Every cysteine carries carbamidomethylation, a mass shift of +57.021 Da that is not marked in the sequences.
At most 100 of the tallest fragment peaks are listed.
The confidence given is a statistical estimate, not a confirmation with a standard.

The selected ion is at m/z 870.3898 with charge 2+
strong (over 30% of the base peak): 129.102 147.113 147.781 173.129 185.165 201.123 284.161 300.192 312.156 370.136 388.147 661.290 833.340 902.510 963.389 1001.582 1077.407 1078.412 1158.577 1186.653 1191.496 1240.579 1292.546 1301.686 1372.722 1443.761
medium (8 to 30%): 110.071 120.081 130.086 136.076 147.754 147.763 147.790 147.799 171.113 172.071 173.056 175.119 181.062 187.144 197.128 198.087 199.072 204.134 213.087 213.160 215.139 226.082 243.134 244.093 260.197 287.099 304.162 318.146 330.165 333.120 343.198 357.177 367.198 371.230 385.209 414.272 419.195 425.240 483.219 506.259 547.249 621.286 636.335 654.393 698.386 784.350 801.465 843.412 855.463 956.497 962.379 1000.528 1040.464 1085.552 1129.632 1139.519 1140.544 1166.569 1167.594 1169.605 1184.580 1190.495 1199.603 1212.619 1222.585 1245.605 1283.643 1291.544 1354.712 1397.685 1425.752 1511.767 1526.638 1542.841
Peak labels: no ion series assigned
Peptide call: none found

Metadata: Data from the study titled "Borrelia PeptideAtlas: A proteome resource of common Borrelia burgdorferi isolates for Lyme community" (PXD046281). Biological source: Borreliella burgdorferi. Recorded for this sample: run type: fraction series; strain: B31-5A4; extract: total proteome, high pH reversed-phase fractionation; fraction: fraction 6.